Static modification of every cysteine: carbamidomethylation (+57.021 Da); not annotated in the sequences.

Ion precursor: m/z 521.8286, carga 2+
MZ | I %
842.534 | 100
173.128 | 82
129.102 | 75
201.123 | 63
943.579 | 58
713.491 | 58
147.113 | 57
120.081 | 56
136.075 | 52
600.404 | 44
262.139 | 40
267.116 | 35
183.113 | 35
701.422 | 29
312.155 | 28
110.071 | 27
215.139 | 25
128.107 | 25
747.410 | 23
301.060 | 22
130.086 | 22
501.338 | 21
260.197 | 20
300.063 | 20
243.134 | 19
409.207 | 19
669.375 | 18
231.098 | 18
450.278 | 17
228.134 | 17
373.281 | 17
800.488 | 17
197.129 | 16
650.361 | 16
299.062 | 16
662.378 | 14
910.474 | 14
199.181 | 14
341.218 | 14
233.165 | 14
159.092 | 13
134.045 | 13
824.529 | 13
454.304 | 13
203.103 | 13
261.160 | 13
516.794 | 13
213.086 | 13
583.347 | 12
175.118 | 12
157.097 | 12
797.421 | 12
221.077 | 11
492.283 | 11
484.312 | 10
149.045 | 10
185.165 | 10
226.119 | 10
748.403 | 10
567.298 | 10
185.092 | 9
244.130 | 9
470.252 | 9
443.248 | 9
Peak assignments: y1 at 147.113; y2 at 260.197; y3 at 373.281; y4 at 501.338; y5 at 600.404; y6 at 713.491; y7 at 842.534; y8 at 943.579; b2 at 201.123; b4 at 443.248; y1-H2O at 129.102; y1-NH3 at 130.086; y4-NH3 at 484.312; y7-H2O at 824.529; b2-H2O at 183.113; b3-H2O at 312.155; a2 at 173.128; internal TE-CO at 203.103; internal TE-H2O at 213.086; internal EL-CO at 215.139; internal VQ at 228.134; internal TE at 231.098; internal EL at 243.134; internal LVQ at 341.218; internal LVQI at 454.304
Best hit: VTELVQILK (very strong)
Matched intensity: 55%; Cleavages seen: 8 of 8; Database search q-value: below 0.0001; Observed mass: 1041.643 Da; Stretches of unproven order: none

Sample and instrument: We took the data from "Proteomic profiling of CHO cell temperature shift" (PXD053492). In terms of species, the sample is from Cricetulus griseus. Cells were lysed in RIPA buffer with sonication, then digested with trypsin by semi-automated SP3. Peptides were separated by nano C18 reversed-phase LC with a 150 min gradient and analysed by Orbitrap DDA (top 20 HCD) in positive mode. Experimental condition: strain: CHO-K1 (monoclonal antibody producing); material: cells; medium: SFM-II; treatment: 37 °C (no shift). Protease for the digest: trypsin. Instrument: Orbitrap Eclipse (fragmentation by HCD).